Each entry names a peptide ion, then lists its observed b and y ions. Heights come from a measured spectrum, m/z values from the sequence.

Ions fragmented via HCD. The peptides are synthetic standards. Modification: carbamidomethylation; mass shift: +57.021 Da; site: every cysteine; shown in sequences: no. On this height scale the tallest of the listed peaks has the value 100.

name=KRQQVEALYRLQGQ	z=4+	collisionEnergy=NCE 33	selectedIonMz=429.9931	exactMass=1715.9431
M/Z|I|Annotation
147.076|63|y_1+
204.098|25|y_2+
207.135|5|b_3++
271.164|24|b_4++
285.203|7|b_2+
320.698|38|b_5++
385.219|66|b_6++
413.262|8|b_3+
420.738|100|b_7++
424.911|99|b_10+++
462.605|22|b_11+++
477.280|27|b_8++
505.291|55|b_12+++
524.299|65|b_13+++
539.288|3|y_9++
541.320|22|b_4+
558.812|5|b_9++
636.862|25|b_10++
640.389|15|b_5+
693.404|19|b_11++
757.434|9|b_12++
769.432|12|b_6+
785.944|5|b_13++
840.469|12|b_7+
948.526|4|y_8+
//

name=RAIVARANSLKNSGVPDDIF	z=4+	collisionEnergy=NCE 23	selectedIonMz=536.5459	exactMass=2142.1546
M/Z|I|Annotation
166.086|79|y_1+
279.170|2|y_2+
426.762|1|b_8++
461.272|1|b_13+++
470.278|1|b_9++
513.302|14|b_15+++
526.820|3|b_10++
545.653|1|b_16+++
583.995|4|b_17+++
590.867|1|b_11++
606.277|3|y_5+
622.338|98|b_18+++
639.346|1|y_18+++
647.889|1|b_12++
660.032|100|b_19+++
769.450|5|b_15++
933.003|1|b_18++
//

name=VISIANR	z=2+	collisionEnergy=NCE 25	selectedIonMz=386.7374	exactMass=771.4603
M/Z|I|Annotation
175.119|2|y_1+
213.160|16|b_2+
237.145|1|y_4++
280.661|1|y_5++
289.162|1|y_2+
300.192|2|b_3+
337.203|1|y_6++
360.199|8|y_3+
413.276|1|b_4+
473.283|6|y_4+
560.315|100|y_5+
673.399|6|y_6+
//

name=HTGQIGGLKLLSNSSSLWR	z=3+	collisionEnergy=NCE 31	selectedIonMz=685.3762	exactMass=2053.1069
M/Z|I|Annotation
175.119|39|y_1+
239.114|57|b_2+
361.198|5|y_2+
424.194|15|b_4+
503.296|39|b_10++
537.278|17|b_5+
559.838|4|b_11++
561.314|14|y_4+
645.862|12|y_11++
648.346|22|y_5+
651.321|30|b_7+
735.378|28|y_6+
759.425|13|y_14++
764.405|62|b_8+
815.967|11|y_15++
849.421|44|y_7+
892.500|13|b_9+
908.507|40|y_17++
936.453|100|y_8+
959.031|40|y_18++
1049.537|64|y_9+
1162.621|34|y_10+
1290.716|5|y_11+
//

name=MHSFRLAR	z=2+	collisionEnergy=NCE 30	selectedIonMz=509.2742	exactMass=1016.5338
M/Z|I|Annotation
175.119|94|y_1+
246.156|7|y_2+
269.107|100|b_2+
331.708|6|y_5++
356.139|11|b_3+
359.240|8|y_3+
375.224|15|y_6++
422.218|4|b_7++
443.754|41|y_7++
659.308|6|b_5+
662.410|7|y_5+
749.442|26|y_6+
772.392|4|b_6+
843.429|44|b_7+
//

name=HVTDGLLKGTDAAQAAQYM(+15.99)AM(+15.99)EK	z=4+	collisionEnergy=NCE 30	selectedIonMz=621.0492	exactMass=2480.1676
M/Z|I|Annotation
147.113|11|y_1+
237.135|34|b_2+
276.155|5|y_2+
338.182|3|b_3+
402.667|12|y_6++
403.547|2|b_12+++
423.191|10|y_3+
427.226|21|b_13+++
453.209|9|b_4+
466.696|6|y_7++
469.912|8|b_14+++
493.591|18|b_15+++
494.228|23|y_4+
502.215|3|y_8++
510.231|7|b_5+
511.785|8|b_10++
569.299|38|b_11++
604.817|100|b_12++
614.311|2|b_18+++
623.315|31|b_6+
640.336|79|b_13++
704.365|51|b_14++
736.399|55|b_7+
739.884|22|b_15++
775.402|9|b_16++
804.327|55|y_6+
839.431|9|b_17++
864.494|5|b_8+
932.385|38|y_7+
1003.422|24|y_8+
1074.459|14|y_9+
1137.590|3|b_11+
1279.664|2|b_13+
//

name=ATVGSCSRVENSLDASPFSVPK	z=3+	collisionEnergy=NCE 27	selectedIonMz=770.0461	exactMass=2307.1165
M/Z|I|Annotation
147.113|6|y_1+
173.092|16|b_2+
244.166|53|y_2+
329.182|4|b_4+
337.697|4|y_6++
343.234|3|y_3+
381.213|4|y_7++
430.266|3|y_4+
581.269|7|b_11++
624.786|9|b_12++
674.387|27|y_6+
738.841|10|b_14++
761.419|22|y_7+
817.876|2|b_16++
819.378|5|b_8+
823.431|2|y_15++
832.456|19|y_8+
866.947|9|y_16++
918.446|4|b_9+
946.962|16|y_17++
947.483|62|y_9+
990.478|25|y_18++
1018.989|100|y_19++
1032.986|3|b_20++
1047.489|9|b_10+
1060.567|8|y_10+
1068.523|38|y_20++
1147.599|5|y_11+
1161.532|5|b_11+
1248.564|3|b_12+
1261.642|6|y_12+
1390.685|3|y_13+
1634.744|4|b_16+
//

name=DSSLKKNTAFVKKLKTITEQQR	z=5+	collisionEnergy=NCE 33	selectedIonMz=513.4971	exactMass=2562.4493
M/Z|I|Annotation
175.119|100|y_1+
203.066|36|b_2+
303.178|38|y_2+
331.167|9|y_5++
431.236|85|y_3+
502.280|17|y_8++
531.277|43|b_5+
560.279|80|y_4+
622.870|27|y_10++
659.372|13|b_6+
661.326|94|y_5+
678.400|56|y_17+++
686.917|29|y_11++
721.099|13|y_18+++
774.410|29|y_6+
809.986|14|y_13++
874.463|12|b_8+
875.458|22|y_7+
//